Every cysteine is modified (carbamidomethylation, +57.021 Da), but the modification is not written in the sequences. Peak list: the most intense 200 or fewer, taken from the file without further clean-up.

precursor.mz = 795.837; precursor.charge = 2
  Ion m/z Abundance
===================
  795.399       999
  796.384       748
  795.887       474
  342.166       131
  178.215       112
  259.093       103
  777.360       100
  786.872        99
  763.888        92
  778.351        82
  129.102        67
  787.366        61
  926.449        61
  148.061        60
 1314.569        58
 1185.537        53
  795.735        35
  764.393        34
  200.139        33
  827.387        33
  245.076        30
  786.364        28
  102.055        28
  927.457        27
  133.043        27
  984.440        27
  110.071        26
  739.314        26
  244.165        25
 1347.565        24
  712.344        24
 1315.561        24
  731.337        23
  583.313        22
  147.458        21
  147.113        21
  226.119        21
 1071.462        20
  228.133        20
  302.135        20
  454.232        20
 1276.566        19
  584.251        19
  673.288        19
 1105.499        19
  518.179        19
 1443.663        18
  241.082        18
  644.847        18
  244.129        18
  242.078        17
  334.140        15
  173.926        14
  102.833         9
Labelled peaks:
102.055,imm E
148.061,y1
226.119,b2-18
244.129,b2
259.093,y2-18
583.313,b5
584.251,b11-18^2
712.344,b6
827.387,b7
926.449,b8
927.457,b8+i
1185.537,b11
1314.569,b12
1315.561,b12+i
1347.565,y12
ID: DKPEIEDVGSDEEE
Est. probability: 99%
Alternatives: none
Modified residues: none | Bond coverage: 8 of 13 | Cleavage: one end was not made by the enzyme

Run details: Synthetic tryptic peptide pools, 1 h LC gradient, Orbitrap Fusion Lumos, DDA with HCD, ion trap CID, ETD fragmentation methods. Sample details: run type: standard; material: synthetic tryptic peptide pool. Fragmentation by HCD. Source: synthetic peptides.